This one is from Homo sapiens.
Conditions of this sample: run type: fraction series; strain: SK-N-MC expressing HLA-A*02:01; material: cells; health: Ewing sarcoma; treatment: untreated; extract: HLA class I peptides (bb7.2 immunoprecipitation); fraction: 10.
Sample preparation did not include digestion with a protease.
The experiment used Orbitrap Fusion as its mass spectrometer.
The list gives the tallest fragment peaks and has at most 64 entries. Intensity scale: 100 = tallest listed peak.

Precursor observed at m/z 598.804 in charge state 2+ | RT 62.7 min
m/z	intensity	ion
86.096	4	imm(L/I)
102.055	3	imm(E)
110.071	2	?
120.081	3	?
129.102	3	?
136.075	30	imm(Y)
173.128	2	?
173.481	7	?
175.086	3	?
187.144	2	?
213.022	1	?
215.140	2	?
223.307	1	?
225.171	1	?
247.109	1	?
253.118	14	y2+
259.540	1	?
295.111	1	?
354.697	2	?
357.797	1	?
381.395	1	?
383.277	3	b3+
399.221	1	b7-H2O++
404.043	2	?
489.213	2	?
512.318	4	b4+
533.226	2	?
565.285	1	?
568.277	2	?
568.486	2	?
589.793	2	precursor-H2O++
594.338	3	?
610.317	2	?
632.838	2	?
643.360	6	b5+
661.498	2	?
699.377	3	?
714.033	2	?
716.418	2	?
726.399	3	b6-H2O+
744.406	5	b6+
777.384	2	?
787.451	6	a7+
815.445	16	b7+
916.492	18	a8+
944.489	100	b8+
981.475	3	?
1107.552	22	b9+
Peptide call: RLIEMTAEYA (very high, 99%)
Formula: C52H85N13O17S
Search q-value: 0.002
Protein match: Complex I assembly factor ACAD9, mitochondrial (ACAD9, Q9H845)
Organism: Homo sapiens
Precursor neutral mass: 1195.593 Da
Residues whose order the peaks leave open: R1-I3